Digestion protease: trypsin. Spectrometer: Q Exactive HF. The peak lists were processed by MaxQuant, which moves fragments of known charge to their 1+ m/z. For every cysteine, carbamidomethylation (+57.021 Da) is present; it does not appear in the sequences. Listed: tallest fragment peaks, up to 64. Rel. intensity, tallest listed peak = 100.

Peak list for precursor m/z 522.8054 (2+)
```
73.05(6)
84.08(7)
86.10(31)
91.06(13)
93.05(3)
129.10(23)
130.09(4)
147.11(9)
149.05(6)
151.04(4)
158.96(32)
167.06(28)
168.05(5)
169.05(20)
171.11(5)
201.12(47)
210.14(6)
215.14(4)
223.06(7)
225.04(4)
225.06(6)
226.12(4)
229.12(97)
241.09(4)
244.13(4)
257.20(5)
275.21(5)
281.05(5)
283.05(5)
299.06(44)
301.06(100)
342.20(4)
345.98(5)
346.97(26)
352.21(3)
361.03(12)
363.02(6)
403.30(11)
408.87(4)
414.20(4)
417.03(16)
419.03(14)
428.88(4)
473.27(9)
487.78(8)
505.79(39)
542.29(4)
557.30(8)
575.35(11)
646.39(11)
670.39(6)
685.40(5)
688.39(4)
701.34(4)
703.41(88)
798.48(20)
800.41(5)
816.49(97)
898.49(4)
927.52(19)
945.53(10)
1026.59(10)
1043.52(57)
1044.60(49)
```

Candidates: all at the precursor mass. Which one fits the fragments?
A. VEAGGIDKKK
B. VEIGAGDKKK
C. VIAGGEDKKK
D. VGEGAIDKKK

VEIGAGDKKK, listed as B. Matching b and y ions: 9 for A, 13 for B, 6 for C and 7 for D.

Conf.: near certain
Interpreted peaks: immonium K-NH3 84.08 | immonium L/I 86.10 | y1-H2O 129.10 | y1-NH3 130.09 | y1 147.11 | int IG 171.11 | a2 201.12 | b2 229.12 | int DK 244.13 | y2-H2O 257.20 | y2 275.21 | b3 342.20 | y7++ 352.21 | y3 403.30 | y9++ 473.27 | y5 575.35 | y6 646.39 | y7-H2O 685.40 | y7 703.41 | y8-H2O 798.48 | y8 816.49 | b9 898.49 | y9-H2O 927.52 | y9 945.53 | parent 1044.60